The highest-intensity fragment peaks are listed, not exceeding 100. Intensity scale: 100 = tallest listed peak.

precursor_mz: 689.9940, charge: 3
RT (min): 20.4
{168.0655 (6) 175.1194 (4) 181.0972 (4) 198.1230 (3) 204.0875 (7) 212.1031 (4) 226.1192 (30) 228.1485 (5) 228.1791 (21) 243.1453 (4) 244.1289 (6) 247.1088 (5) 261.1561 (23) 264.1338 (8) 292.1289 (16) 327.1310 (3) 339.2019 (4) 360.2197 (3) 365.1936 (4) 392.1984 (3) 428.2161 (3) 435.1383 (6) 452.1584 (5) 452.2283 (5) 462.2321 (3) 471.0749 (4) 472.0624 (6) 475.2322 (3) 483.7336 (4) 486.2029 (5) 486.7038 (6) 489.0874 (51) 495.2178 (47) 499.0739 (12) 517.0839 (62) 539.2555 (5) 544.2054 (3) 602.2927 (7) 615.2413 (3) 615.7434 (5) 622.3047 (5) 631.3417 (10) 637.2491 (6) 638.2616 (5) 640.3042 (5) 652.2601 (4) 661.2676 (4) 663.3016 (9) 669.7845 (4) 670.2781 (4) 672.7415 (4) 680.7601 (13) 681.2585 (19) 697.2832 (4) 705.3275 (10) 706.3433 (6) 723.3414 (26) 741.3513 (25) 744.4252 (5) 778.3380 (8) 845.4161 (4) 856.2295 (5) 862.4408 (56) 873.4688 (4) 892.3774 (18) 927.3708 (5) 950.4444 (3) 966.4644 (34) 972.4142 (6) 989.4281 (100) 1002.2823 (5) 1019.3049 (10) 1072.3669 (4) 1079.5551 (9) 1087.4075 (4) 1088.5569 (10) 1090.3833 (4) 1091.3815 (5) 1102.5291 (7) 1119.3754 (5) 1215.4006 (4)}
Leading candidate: NIHSSTTPQIPNDSNASER
Conf.: firm, 99%
Modified residues: none
Chemical formula: C83H134N28O34
Matched intensity: 38%
Backbone bonds with an ion: 12 of 18
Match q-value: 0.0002
Neutral mass: 2066.960 Da
Assignments:
mz,ion
175.1194,y1
327.1310,int. PND
339.2019,int. PQI
365.1936,b3
428.2161,int. TTPQ
452.2283,b4
462.2321,y4
483.7336,b9++
486.7038,y9-NH3++
495.2178,y9++
539.2555,b5
622.3047,b6-H2O
640.3042,b6
663.3016,y6
723.3414,b7-H2O
741.3513,b7
778.3380,y7
892.3774,y8
966.4644,b9
972.4142,y9-NH3
989.4281,y9
1079.5551,b10
1102.5291,y10

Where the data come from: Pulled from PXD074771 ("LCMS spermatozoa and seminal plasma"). The sample was prepared from Equus caballus. Conditions of this sample: material: spermatozoa (semen pellet). Proteins were cut into peptides with trypsin. Precursors were fragmented using HCD; instrument: Q Exactive HF.